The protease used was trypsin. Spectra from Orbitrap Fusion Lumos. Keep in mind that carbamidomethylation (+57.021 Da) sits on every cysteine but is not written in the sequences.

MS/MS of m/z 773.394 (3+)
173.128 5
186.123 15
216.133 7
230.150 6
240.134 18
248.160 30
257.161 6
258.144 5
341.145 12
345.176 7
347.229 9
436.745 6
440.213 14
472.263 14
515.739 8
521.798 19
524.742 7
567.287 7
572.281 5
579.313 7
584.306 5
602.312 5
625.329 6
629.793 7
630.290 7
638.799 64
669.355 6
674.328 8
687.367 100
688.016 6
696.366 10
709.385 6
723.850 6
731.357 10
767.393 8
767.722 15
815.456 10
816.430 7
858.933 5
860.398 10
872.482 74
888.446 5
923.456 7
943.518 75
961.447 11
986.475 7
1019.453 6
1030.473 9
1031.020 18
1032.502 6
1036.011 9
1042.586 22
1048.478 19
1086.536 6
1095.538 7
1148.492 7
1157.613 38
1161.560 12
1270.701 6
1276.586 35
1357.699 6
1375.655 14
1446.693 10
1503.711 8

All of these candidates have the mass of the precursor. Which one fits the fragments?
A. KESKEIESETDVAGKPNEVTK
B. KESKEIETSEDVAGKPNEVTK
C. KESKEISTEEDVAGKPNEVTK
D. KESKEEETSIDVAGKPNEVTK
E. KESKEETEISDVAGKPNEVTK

Best fit: D

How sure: 0.99
Peak assignments: int. GK = 186.123; int. SK = 216.133; a2 = 230.150; b2-H2O = 240.134; y2 = 248.160; int. AGK = 257.161; b2 = 258.144; int. PNE = 341.145; b3 = 345.176; y3 = 347.229; y8++ = 436.745; int. PNEV = 440.213; y9++ = 472.263; b9-H2O++ = 515.739; y10++ = 521.798; b9++ = 524.742; b10-H2O++ = 572.281; y11++ = 579.313; b5-H2O = 584.306; b5 = 602.312; b11-H2O++ = 629.793; b11-NH3++ = 630.290; b11++ = 638.799; y6-H2O = 669.355; y6 = 687.367; b13++ = 723.850; b6 = 731.357; prec-H2O+++ = 767.393; prec-NH3+++ = 767.722; y7 = 815.456; y16++ = 858.933; b7 = 860.398; y8 = 872.482; y17++ = 923.456; y9 = 943.518; b8 = 961.447; b18++ = 986.475; b9-H2O = 1030.473; y19++ = 1031.020; b19++ = 1036.011; y10 = 1042.586; b9 = 1048.478; b20++ = 1086.536; y20++ = 1095.538; y11 = 1157.613; b10 = 1161.560; y12 = 1270.701; b11 = 1276.586; b12 = 1375.655; b13 = 1446.693; b14 = 1503.711